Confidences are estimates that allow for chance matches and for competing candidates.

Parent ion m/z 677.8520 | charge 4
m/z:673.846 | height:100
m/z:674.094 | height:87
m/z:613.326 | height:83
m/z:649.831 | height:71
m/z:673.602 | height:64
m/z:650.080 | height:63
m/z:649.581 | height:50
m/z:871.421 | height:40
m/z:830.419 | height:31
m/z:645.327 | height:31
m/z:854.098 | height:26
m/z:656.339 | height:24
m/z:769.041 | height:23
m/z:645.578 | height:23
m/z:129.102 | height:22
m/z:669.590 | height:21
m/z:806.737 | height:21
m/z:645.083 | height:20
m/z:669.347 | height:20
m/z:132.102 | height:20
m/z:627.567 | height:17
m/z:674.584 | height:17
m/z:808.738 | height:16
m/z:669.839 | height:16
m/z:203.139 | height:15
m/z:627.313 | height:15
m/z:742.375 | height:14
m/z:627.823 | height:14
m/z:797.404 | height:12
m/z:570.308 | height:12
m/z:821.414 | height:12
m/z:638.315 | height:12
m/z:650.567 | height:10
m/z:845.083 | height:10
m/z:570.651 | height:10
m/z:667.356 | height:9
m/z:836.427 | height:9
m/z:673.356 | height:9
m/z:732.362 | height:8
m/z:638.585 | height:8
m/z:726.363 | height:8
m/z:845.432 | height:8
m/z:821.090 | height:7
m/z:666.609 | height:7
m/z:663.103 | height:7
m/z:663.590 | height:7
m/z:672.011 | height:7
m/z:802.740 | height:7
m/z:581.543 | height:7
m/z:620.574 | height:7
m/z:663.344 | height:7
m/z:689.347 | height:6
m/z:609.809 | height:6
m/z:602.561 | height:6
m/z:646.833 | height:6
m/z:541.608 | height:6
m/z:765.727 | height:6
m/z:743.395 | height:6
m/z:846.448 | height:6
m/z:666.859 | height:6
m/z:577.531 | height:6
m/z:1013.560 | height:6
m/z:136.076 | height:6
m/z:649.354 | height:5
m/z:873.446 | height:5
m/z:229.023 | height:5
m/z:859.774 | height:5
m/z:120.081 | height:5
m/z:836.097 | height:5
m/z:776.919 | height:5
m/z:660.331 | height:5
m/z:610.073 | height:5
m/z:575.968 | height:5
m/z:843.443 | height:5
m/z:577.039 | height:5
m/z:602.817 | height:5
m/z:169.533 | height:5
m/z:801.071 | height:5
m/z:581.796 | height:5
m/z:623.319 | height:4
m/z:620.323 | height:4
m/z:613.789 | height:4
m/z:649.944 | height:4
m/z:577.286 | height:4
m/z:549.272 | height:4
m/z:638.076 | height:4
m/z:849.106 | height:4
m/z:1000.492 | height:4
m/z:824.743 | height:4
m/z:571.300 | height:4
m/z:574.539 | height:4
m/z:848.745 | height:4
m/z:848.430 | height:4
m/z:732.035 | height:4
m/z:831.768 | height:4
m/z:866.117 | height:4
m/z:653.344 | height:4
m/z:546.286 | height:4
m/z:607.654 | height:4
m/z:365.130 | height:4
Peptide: KREQAEEERYFRAQSREQLAAL
Reliability: 99%
Chemical formula: C115H186N38O38 | Calculated monoisotopic mass: 2707.3790 Da | Error: -0.0 ppm | Order not shown by the fragments: K1-R2, Q4-E6, F11-R12, A13-E17, Q18-A20
Assignments: p-NH3(4+) isotope = 673.846 | p-NH3(4+) 2nd isotope = 674.094 | y15(3+) = 613.326 | p-NH3(4+) = 673.602 | b7 = 871.421 | y16(3+) = 656.339 | y1 = 132.102 | y20(3+) = 808.738 | y2 = 203.139 | b6 = 742.375 | y14(3+) = 570.308 | b20(3+) isotope = 836.427 | p-H2O(4+) = 673.356 | b12(3+) = 541.608 | y19(3+) = 765.727 | y14-NH3(2+) = 846.448 | immonium Y = 136.076 | b21(3+) = 859.774 | immonium F = 120.081 | b20(3+) = 836.097 | y13(2+) = 776.919 | b10(2+) = 660.331 | b17(3+) = 732.035

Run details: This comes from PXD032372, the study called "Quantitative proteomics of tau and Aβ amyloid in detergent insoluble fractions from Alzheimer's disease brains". Organism(s): Homo sapiens. Sample details: material: frontal cortex; clinical group: Alzheimer's disease. Digestion of the proteins employed Lys-N. Mass spectrometer: Orbitrap Eclipse. Fragmentation method: HCD.